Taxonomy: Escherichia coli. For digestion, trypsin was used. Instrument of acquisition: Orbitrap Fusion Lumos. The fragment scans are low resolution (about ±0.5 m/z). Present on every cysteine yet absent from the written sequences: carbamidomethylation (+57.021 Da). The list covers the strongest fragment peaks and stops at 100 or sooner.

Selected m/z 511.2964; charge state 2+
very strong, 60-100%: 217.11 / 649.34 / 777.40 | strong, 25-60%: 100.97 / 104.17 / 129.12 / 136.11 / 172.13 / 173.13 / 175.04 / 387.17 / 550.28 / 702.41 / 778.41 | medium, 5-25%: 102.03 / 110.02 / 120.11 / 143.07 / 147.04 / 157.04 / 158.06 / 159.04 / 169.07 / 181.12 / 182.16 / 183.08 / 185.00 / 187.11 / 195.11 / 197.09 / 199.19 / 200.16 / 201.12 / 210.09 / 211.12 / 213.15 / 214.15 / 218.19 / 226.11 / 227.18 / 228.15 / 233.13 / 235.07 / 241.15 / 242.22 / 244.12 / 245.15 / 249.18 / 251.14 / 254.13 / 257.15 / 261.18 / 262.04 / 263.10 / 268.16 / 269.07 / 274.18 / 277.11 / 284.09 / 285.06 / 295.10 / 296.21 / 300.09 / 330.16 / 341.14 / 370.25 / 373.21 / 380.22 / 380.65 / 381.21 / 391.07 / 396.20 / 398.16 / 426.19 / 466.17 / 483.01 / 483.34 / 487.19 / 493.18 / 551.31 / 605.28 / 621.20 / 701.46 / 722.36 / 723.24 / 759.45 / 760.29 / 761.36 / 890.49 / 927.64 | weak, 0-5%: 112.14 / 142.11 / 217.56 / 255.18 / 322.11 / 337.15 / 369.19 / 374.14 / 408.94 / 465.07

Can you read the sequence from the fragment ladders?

The precursor at m/z 511.2964, charge 2+, has a neutral mass of 1020.578 Da.

Series: y; read from: C-terminus; start: water plus a proton (19.018):
y1 175.04: +156.02 = R
y2 274.18: +99.14 = V
y3 387.17: +112.99 = L/I
y4 550.28: +163.11 = Y
y5 649.34: +99.06 = V
y6 777.40: +128.06 = K/Q
y7 890.49: +113.09 = L/I
From the final y ion to the full peptide (MH+): 131.10 = M

b-ion series, N-terminus onward, starting at 1.007 (a proton):
b2 245.15: +244.14 = a gap that could be D + E, or F + P, or L/I + M, or M(+15.99) + P
b3 373.21: +128.06 = K/Q

The matching peptide is MLQVYLVR; 1020.579 Da is its calculated mass. Note that the steps do not separate L from I or K from Q.

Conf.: 99%
Annotation: 136.11: immonium Y | 157.04: y1-H2O | 158.06: y1-NH3 | 175.04: y1 | 217.11: a2 | 245.15: b2 | 257.15: y2-NH3 | 274.18: y2 | 369.19: y3-H2O | 370.25: y3-NH3 | 373.21: b3 | 374.14: b3 iso1 | 387.17: y3 | 550.28: y4 | 551.31: y4 iso1 | 649.34: y5 | 777.40: y6 | 778.41: y6 iso1 | 890.49: y7